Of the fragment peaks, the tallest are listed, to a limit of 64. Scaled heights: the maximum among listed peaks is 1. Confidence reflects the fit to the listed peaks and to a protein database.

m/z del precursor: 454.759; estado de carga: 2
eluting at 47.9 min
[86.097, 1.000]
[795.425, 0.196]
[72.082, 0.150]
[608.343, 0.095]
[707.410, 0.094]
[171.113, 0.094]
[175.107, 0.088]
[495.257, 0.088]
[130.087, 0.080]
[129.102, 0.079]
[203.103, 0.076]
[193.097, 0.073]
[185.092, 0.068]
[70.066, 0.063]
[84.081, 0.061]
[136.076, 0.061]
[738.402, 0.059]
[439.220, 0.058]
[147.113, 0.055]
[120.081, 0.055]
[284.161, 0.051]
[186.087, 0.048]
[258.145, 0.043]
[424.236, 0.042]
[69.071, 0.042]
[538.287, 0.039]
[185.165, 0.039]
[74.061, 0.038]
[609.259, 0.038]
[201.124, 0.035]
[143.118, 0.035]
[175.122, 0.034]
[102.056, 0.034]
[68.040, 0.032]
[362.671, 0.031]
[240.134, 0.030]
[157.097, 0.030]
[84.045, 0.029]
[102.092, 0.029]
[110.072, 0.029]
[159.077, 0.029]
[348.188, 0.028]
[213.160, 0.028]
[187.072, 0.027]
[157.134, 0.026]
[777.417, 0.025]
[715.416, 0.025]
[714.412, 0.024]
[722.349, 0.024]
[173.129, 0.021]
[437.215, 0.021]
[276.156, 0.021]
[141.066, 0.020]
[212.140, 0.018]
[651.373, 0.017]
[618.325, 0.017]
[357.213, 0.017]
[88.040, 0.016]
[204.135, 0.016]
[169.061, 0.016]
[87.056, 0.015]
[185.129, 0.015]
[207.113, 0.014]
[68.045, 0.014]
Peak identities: 147.113 -> y1 +K | 276.156 -> y2 +E | 439.220 -> y3 +Y | 538.287 -> y4 +V | 651.373 -> y5 +L | 738.402 -> y6 +S | 795.425 -> y7 +G | 171.113 -> b2 +IG | 258.145 -> b3 +S | 129.102 -> y1-H2O | 130.087 -> y1-NH3 | 777.417 -> y7-H2O | 240.134 -> b3-H2O | 143.118 -> a2 | 173.129 -> int SL-CO | 185.165 -> int LV-CO | 201.124 -> int SL | 213.160 -> int LV | 357.213 -> int GSLV | 72.082 -> imm(V) | 84.045 -> imm(E-H2O) | 84.081 -> imm(K-NH3) | 86.097 -> imm(L/I) | 102.056 -> imm(E) | 136.076 -> imm(Y)
Rank 1: IGSLVYEK
Probability: 99%
PTMs: none; Elemental formula: C42H69N9O13; Share of listed intensity explained: 61%; Backbone bonds with an ion: 7 of 7; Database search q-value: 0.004; Observed mass: 907.503 Da; Order not fixed by the main ion series: none

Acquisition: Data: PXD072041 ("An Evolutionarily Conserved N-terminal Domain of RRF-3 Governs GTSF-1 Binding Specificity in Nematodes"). Species in the dataset: Caenorhabditis briggsae and Pristionchus pacificus. Enzyme: trypsin. The spectra come from Q Exactive Plus, and fragmentation was by HCD.